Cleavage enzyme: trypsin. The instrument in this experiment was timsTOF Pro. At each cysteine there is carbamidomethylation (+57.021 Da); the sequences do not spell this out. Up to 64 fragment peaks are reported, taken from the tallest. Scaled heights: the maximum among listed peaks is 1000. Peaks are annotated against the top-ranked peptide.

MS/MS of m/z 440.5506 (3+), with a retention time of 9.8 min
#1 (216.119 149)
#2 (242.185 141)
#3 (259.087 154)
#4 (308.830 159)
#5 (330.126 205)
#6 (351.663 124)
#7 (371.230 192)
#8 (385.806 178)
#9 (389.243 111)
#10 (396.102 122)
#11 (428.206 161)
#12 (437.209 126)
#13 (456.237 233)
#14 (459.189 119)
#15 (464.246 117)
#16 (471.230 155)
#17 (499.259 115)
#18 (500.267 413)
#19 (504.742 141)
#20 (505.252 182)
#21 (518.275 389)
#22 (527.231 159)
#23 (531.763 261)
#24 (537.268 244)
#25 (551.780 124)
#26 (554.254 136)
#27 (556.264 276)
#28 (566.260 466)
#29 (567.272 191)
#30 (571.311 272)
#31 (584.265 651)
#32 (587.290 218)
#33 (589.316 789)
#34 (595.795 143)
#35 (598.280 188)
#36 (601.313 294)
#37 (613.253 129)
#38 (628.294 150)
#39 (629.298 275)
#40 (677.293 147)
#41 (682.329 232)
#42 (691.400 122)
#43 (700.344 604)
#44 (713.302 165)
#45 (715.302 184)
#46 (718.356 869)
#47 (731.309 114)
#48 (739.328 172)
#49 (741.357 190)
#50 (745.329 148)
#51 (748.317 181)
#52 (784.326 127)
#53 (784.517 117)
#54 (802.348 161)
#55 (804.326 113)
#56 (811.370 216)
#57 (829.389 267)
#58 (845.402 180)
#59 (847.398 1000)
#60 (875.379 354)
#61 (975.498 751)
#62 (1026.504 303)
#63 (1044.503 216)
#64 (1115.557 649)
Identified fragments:
- 389.243: y3
- 518.275: y4
- 589.316: y5
- 718.356: y6
- 847.398: y7
- 975.498: y8
- 531.763: y9²⁺
- 595.795: y11²⁺
- 731.309: b7
- 802.348: b8
- 242.185: y2-H2O
- 371.230: y3-H2O
- 500.267: y4-H2O
- 571.311: y5-H2O
- 700.344: y6-H2O
- 829.389: y7-H2O
- 1044.503: y9-H2O
- 1115.557: y10-H2O
- 587.290: y11-NH3²⁺
- 584.265: b6-H2O
- 713.302: b7-H2O
- 784.326: b8-H2O
- 330.126: internal-EEA
Potential peptides:
1. EGASKEEAEELK | high, 99%
Modified residues: none
Cleavages seen: 8 of 11
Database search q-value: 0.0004
Precursor neutral mass: 1318.630 Da